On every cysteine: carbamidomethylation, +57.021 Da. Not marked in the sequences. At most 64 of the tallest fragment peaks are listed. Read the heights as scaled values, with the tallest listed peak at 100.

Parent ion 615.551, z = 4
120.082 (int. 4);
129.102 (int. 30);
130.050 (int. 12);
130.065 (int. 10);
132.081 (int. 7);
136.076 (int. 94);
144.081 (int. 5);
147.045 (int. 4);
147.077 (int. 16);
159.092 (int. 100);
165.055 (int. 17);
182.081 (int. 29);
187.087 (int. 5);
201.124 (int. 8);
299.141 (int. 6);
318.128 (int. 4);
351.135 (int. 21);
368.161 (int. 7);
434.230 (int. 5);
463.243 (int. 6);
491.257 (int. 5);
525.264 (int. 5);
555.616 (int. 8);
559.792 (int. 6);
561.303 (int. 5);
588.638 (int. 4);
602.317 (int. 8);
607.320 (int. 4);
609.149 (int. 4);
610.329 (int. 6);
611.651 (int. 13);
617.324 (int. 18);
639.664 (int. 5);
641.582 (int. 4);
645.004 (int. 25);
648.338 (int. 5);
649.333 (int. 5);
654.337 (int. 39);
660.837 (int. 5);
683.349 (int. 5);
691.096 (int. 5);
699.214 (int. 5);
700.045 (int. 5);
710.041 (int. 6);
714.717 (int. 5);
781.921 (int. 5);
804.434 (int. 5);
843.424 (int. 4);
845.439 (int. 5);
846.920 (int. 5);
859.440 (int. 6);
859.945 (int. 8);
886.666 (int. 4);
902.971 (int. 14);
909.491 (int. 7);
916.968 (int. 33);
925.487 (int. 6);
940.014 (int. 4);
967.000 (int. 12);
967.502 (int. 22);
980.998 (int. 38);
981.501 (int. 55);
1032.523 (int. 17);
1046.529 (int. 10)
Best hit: DKSQRPTPAHWRFGPAQMWY [probable, 90%]
Chemical formula: C113H159N33O28S; Intensity explained: 53%; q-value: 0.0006; Protein match: Transcription initiation factor TFIID subunit 1 (LOC113491941, A0A7E5V9L8); Location: 290-309
Matched peaks:
m/z 120.08: immonium F
m/z 136.08: immonium Y
m/z 159.09: immonium W
m/z 182.08: y1+
m/z 318.13: internal MW
m/z 368.16: y2+
m/z 491.26: b9++
m/z 555.62: b14+++
m/z 559.79: b10++
m/z 611.65: b16+++
m/z 648.34: internal PAHWR
m/z 654.34: b17+++
m/z 916.97: b16++
m/z 981.00: b17++
m/z 981.50: b9+
m/z 1046.53: b18++

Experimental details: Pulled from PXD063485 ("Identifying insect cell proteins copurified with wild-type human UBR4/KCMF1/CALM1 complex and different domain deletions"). Taxonomy: Trichoplusia ni. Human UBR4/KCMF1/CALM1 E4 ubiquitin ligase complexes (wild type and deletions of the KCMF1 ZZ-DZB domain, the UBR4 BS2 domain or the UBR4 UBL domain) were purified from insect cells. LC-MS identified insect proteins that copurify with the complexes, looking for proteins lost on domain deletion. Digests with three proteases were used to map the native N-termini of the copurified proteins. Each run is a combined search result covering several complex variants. Sample details: strain: High Five cells; material: purified recombinant human UBR4/KCMF1/CALM1 complex with copurified insect proteins; extract: HisTrap affinity and size-exclusion purification. Proteins were proteolysed with Asp-N. Note that the data were acquired on Orbitrap Exploris 480 with HCD fragmentation.